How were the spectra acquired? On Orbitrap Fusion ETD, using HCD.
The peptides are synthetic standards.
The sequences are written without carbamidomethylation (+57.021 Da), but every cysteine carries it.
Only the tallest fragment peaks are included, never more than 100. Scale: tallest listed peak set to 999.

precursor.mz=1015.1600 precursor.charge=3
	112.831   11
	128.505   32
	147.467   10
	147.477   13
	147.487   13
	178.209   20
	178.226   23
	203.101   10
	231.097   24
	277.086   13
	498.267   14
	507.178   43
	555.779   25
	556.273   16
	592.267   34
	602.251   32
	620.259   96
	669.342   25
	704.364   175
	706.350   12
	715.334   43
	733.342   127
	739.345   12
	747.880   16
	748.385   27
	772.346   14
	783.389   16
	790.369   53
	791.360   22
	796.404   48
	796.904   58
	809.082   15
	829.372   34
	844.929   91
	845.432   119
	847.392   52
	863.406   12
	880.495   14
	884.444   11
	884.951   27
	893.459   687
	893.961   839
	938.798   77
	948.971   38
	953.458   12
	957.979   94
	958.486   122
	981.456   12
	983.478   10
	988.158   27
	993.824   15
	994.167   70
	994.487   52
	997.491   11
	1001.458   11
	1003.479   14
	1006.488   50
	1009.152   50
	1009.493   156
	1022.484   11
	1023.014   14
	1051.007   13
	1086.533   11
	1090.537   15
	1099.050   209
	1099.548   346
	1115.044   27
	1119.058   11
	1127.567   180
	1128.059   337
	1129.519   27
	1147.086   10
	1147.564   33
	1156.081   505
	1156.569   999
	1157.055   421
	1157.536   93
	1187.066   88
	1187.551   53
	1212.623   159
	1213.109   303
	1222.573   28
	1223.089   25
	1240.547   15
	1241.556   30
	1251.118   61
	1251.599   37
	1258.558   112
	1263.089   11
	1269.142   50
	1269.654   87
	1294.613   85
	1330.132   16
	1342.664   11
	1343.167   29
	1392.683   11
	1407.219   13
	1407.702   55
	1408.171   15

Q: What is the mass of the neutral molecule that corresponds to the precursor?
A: 3042.458 Da = 3 × (m/z − 1.00728).

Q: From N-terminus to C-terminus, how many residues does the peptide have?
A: The peptide is 28 residues long.

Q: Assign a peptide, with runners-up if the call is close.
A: TEEM[Oxidation]LLGGPGQEPPPSPSLDDYVRSISR
Probability correct: 0.99

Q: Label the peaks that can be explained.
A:
m/z 1156.569: y22^2 M+1
m/z 893.961: y16^2 M+1
m/z 893.459: y16^2
m/z 1156.081: y22^2
m/z 1157.055: y22^2 M+2
m/z 1099.548: y20^2 M+1
m/z 1128.059: y21^2 M+1
m/z 1213.109: y23^2 M+1
m/z 1099.050: y20^2
m/z 1127.567: y21^2
m/z 704.364: y12^2
m/z 1212.623: y23^2
m/z 1009.493: parent-NH3^3
m/z 733.342: b6
m/z 958.486: y17^2 M+1
m/z 845.432: y15^2 M+1
m/z 1258.558: b12
m/z 620.259: b5
m/z 957.979: y17^2
m/z 844.929: y15^2
m/z 1269.654: y24^2 M+1
m/z 796.904: y14^2 M+1
m/z 1407.702: y12
m/z 790.369: b7
m/z 847.392: b8
m/z 1009.152: parent-H2O^3
m/z 1269.142: y24^2
m/z 796.404: y14^2
m/z 507.178: b4
m/z 715.334: b6-H2O
m/z 948.971: y17-H2O^2
m/z 592.267: a5
m/z 829.372: b8-H2O
m/z 1147.564: y22-NH3^2
m/z 602.251: b5-H2O
m/z 1343.167: y25^2 M+1
m/z 748.385: y13^2 M+1
m/z 884.951: y16-NH3^2
m/z 1129.519: b11
m/z 669.342: b6-CH4SO
m/z 555.779: y9^2
m/z 231.097: b2
m/z 791.360: b7 M+1
m/z 556.273: y9^2 M+1
m/z 747.880: y13^2
m/z 783.389: b8-CH4SO
m/z 1090.537: y20-NH3^2
m/z 993.824: parent-CH4SO^3
m/z 1240.547: b12-H2O
m/z 880.495: y7
m/z 498.267: y8^2
m/z 772.346: b7-H2O
m/z 277.086: internal-EM[Oxidation]
m/z 1342.664: y25^2
m/z 1119.058: y21-NH3^2
m/z 884.444: y16-H2O^2
m/z 1001.458: b10
m/z 203.101: a2

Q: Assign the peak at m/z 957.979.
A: What appears at m/z 957.979 is y17^2, namely the last 17 residues (EPPPSPSLDDYVRSISR), charge 2+.

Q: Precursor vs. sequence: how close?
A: Theoretical m/z = 1015.1608, thus error = -0.7 ppm.

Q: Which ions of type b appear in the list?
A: b2, b4, b5, b6, b7, b8, b10, b11 and b12.

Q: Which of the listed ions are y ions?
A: y7, y8, y9, y12, y13, y14, y15, y16, y17, y20, y21, y22, y23, y24 and y25.